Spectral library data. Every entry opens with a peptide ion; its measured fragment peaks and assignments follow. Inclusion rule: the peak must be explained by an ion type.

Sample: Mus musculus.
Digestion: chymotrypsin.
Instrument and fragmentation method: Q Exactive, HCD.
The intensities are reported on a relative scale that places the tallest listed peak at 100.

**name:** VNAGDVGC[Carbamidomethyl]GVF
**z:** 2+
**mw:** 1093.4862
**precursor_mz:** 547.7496
m/z, intensity [%], annotation
133.042, 4, imm(C(cam))
157.096, 4, VG internal
166.086, 100, y(1)
186.086, 2, NA internal
197.091, 4, b(2)-NH3
214.117, 21, b(2)
218.058, 12, GC[Carbamidomethyl] internal
244.092, 2, AGD internal
265.152, 3, y(2)
275.080, 13, GC[Carbamidomethyl]G internal
285.154, 4, b(3)
317.126, 12, VGC[Carbamidomethyl] internal
343.159, 3, AGDV internal
358.134, 11, NAGD internal
374.148, 16, VGC[Carbamidomethyl]G internal
429.208, 2, a(5)
439.193, 9, b(5)-H2O
440.174, 13, b(5)-NH3
457.202, 20, b(5)
538.260, 3, b(6)-H2O
539.246, 3, b(6)-NH3
556.271, 11, b(6)
596.272, 2, b(7)-NH3
613.293, 3, b(7)
812.331, 10, b(9)-H2O
813.320, 15, b(9)-NH3
830.338, 13, b(9)
Estimated probability: 99%

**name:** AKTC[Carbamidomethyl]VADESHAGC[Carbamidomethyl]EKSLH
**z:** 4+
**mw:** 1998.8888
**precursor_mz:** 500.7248
m/z, intensity [%], annotation
156.075, 100, y(1)
189.085, 8, ES-CO internal
200.138, 11, b(2)
217.080, 11, ES internal
232.109, 30, C[Carbamidomethyl]V-CO internal
234.087, 8, TC[Carbamidomethyl]-CO internal
260.105, 9, C[Carbamidomethyl]V internal
262.084, 38, TC[Carbamidomethyl] internal
346.827, 14, y(9)³⁺
356.192, 11, y(3)
375.840, 12, y(10)³⁺
418.852, 9, y(11)³⁺
496.220, 13, precursor-H2O⁴⁺
496.473, 10, precursor-NH3⁴⁺
519.742, 31, y(9)²⁺
563.258, 11, y(10)²⁺
685.289, 35, y(12)²⁺
711.796, 11, y(13)-H2O²⁺
720.809, 45, y(13)²⁺
721.307, 46, y(13)²⁺ iso1
770.338, 59, y(14)²⁺
830.374, 14, y(7)
901.418, 15, y(8)
Estimated probability: 99%